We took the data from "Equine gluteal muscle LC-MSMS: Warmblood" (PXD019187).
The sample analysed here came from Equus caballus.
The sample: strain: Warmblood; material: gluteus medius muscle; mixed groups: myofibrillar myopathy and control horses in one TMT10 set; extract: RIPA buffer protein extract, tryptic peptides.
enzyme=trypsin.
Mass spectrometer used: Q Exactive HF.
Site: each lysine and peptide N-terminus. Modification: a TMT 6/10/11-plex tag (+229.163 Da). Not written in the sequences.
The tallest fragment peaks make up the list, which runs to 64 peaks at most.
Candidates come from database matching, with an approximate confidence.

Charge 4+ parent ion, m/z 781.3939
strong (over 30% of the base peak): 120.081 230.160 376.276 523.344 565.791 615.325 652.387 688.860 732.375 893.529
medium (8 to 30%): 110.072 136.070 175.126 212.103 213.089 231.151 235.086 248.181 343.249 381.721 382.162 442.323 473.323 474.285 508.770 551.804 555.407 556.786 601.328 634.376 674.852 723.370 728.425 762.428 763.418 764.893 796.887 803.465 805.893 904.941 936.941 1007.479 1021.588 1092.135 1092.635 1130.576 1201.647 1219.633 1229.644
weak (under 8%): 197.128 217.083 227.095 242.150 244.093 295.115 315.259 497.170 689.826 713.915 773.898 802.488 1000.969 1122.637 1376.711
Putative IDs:
#1 RAAAEGGSSNVFSM(+15.99)FDQTQIQEFK (very strong)
PTMs: oxidation on M14
Formula: C130[13C]8H214N34[15N]2O44S
Share of listed intensity explained: 64%
Protein match: Myosin light chain 11 (MYL11, A0A9L0RRT1)
Taxon: Equus caballus
Annotated peaks:
* 376.276 = y1
* 523.344 = y2
* 652.387 = y3
* 893.529 = y5
* 1021.588 = y6
* 1122.637 = y7
* 728.425 = b5
* 508.770 = b9++
* 1130.576 = b10
* 565.791 = b10++
* 1229.644 = b11
* 615.325 = b11++
* 1376.711 = b12
* 688.860 = b12++
* 732.375 = b13++
* 805.893 = b14++
* 936.941 = b16++
* 1000.969 = b17++
* 634.376 = y3-H2O
* 762.428 = y4-H2O
* 763.418 = y4-NH3
* 381.721 = y4-H2O++
* 674.852 = y9-NH3++
* 556.786 = b10-H2O++
* 723.370 = b13-H2O++
* 796.887 = b14-H2O++
* 1201.647 = a11
* 242.150 = internal QI
* 244.093 = internal DQ
* 497.170 = internal SM(+15.99)FD
* 120.081 = Imm-F